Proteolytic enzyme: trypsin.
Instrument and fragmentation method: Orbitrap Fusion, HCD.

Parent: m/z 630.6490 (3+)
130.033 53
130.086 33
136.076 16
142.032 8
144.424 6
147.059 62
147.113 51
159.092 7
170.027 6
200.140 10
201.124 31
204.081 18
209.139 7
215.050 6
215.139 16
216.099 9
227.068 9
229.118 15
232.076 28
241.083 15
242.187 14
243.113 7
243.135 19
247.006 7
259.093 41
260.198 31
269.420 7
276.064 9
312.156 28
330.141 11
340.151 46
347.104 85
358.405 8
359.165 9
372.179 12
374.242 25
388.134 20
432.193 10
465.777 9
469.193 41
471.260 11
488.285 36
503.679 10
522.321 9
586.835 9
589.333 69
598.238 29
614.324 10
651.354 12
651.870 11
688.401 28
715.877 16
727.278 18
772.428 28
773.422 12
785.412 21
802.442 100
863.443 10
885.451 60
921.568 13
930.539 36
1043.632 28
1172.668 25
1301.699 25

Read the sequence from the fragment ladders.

The neutral mass of the precursor (m/z 630.6490, 3+) is 1888.925 Da.

Start at 19.018 (water plus a proton) and follow the y series from the C-terminus:
y1 147.113: +128.095 = K
y2 260.198: +113.085 = L/I
y3 374.242: +114.044 = N
y4 488.285: +114.043 = N
y5 589.333: +101.048 = T
y6 688.401: +99.068 = V
y7 802.442: +114.041 = N
y8 930.539: +128.097 = K
y9 1043.632: +113.093 = L/I
y10 1172.668: +129.036 = E
y11 1301.699: +129.031 = E
Between the last y ion and the whole peptide (MH+): 588.23 = residues not identified by this step

b-ion series, N-terminus onward, starting at 1.007 (a proton):
b2 232.076: +231.069 = possibly C(+71.04) + G
b3 347.104: +115.028 = D

Between the cleavages of b 347.104 and y 1301.699, by the precursor mass: 242.14 = possibly E + L/I, or K + N

From these steps alone: [231.069]D[242.14]EELKNVTNNLK. L stands for leucine or isoleucine, which have the same mass.

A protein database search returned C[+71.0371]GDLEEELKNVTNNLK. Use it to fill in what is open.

231.069 Da is C[+71.0371]G, whose residues add up to 231.068.
242.14 Da is LE, whose residues add up to 242.127.
Whole peptide: calculated 1888.920 Da, measured 1888.925.

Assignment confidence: 0.99
Ion assignments: {"130.086": "y1-NH3", "147.059": "a1", "147.113": "y1", "201.124": "int(VT)", "204.081": "a2", "215.139": "int(LE-CO)", "216.099": "int(TN)", "229.118": "int(DL)", "232.076": "b2", "241.083": "int(EE-H2O)", "242.187": "y2-H2O", "243.135": "int(LE)", "259.093": "int(EE)", "260.198": "y2", "330.141": "int(TNN)", "347.104": "b3", "372.179": "int(LEE)", "374.242": "y3", "388.134": "int(EEE)", "465.777": "y8(2+)", "471.260": "y4-NH3", "488.285": "y4", "522.321": "y9(2+)", "586.835": "y10(2+)", "589.333": "y5", "651.354": "y11(2+)", "688.401": "y6", "715.877": "y12(2+)", "772.428": "y13(2+)", "785.412": "y7-NH3", "802.442": "y7", "930.539": "y8", "1043.632": "y9", "1172.668": "y10", "1301.699": "y11"}